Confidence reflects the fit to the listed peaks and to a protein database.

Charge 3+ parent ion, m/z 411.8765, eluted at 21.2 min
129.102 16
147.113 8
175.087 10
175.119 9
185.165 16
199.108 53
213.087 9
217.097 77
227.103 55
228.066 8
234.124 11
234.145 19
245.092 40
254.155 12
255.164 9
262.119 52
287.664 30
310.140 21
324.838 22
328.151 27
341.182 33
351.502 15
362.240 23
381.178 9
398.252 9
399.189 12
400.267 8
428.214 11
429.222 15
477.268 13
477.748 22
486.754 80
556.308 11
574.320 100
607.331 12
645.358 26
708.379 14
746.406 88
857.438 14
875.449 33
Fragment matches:
* 147.113 = y1 +K
* 234.145 = y2 +S
* 362.240 = y3 +K
* 477.268 = y4 +D
* 574.320 = y5 +P
* 287.664 = y5++
* 645.358 = y6 +A
* 746.406 = y7 +T
* 875.449 = y8 +E
* 486.754 = y9++ +P
* 324.838 = y9+++
* 262.119 = b2 +FN
* 129.102 = y1-H2O
* 556.308 = y5-H2O
* 857.438 = y8-H2O
* 429.222 = y8-H2O++
* 477.748 = y9-H2O++
* 245.092 = b2-NH3
* 234.124 = a2
* 199.108 = int(PE-CO)
* 213.087 = int(PD)
* 227.103 = int(PE)
* 310.140 = int(PET-H2O)
* 328.151 = int(PET)
* 341.182 = int(PDK)
* 399.189 = int(PETA)
* 428.214 = int(PDKS)
Suggested sequence: FNPETAPDKSK
Confidence: secure
Competing matches: nothing close
Elemental formula: C54H84N14O19
Calculated mass: 1232.6037 Da
Precursor mass error: +3.2 ppm
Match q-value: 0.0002
Organism: Dehalococcoides mccartyi
Precursor neutral mass: 1232.608 Da
Residues the ladder does not order: F1-N2

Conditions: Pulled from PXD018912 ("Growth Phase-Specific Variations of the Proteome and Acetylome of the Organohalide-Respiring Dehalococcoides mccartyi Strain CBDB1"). The sample was taken from Dehalococcoides mccartyi CBDB1. Experimental condition: strain: CBDB1; material: cells; medium: carbonate-buffered synthetic medium with acetate, hydrogen and 1,2,3-trichlorobenzene. Proteolytic enzyme: trypsin.